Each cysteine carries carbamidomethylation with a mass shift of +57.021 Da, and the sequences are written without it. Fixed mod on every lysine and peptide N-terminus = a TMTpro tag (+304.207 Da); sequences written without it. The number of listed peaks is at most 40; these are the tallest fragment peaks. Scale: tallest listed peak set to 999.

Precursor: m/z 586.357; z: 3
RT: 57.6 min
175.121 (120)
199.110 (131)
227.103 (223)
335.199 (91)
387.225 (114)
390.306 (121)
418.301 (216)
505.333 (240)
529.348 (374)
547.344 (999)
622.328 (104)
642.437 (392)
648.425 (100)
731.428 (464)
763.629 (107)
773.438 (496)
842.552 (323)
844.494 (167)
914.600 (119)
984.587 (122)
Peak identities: 175.12: y1, 529.35: y4, 642.44: y5, 842.55: y7, 418.30: b1, 547.34: b2, 773.44: b4, 844.49: b5, 390.31: a1, 199.11: internal EP-CO, 227.10: internal EP
ID: LEPEAASLLLQLR, probability 0.99
Monoisotopic mass: 1756.0419 Da
Cleavages seen: 8 of 12
Order not fixed by the main ion series: P3-E4, S7-L8, L10-L12

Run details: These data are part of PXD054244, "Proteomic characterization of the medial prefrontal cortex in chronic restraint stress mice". The sample was prepared from Mus musculus. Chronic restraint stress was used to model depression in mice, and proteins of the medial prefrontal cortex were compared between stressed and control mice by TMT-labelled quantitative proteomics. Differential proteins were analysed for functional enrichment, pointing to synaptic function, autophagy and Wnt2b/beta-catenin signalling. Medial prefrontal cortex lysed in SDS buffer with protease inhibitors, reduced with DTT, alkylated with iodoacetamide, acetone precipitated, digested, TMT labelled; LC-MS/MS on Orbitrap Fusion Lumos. Sample conditions: material: medial prefrontal cortex. The digestion used trypsin. Source instrument: Orbitrap Fusion Lumos.